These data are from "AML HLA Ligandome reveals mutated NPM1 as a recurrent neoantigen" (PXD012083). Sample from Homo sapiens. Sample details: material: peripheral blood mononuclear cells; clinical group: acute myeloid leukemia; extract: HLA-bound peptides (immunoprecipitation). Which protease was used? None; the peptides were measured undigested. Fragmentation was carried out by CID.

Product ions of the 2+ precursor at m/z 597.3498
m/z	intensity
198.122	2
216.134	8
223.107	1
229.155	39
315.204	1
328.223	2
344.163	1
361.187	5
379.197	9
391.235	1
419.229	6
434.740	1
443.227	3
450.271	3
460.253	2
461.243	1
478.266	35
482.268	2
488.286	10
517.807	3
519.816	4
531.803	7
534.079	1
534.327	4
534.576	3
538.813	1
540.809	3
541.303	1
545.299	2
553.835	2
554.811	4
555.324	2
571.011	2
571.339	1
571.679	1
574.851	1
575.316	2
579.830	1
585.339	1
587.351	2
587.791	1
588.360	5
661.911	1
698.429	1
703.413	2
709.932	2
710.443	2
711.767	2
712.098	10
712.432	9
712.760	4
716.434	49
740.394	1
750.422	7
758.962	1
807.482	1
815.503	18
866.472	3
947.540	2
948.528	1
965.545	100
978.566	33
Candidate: SKYVPKYVPL
Chance of being right: 99%
Also possible: n/a
Mods: none; Molecular formula: C59H92N12O14; Precursor error: -0.5 ppm; Cleavages seen: 9 of 9; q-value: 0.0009; From protein: Lamina-associated polypeptide 2, isoforms beta/gamma (TMPO, P42167); Location: 388-397; Protein's organism: Homo sapiens; Residues the ladder does not order: none
Annotation: 965.545: b8, 716.434: y6, 229.155: y2, 478.266: b4, 978.566: y8, 815.503: y7, 488.286: internal-KYVP, 379.197: b3, 216.134: b2, 531.803: b9^2, 361.187: b3-18, 866.472: b7, 450.271: a4, 328.223: y3, 460.253: b4-18, 947.540: b8-18, 575.316: b5, 553.835: y9^2, 198.122: b2-18, 703.413: b6, 391.235: internal-KYV, 585.339: internal-PKYVP, 461.243: b4-17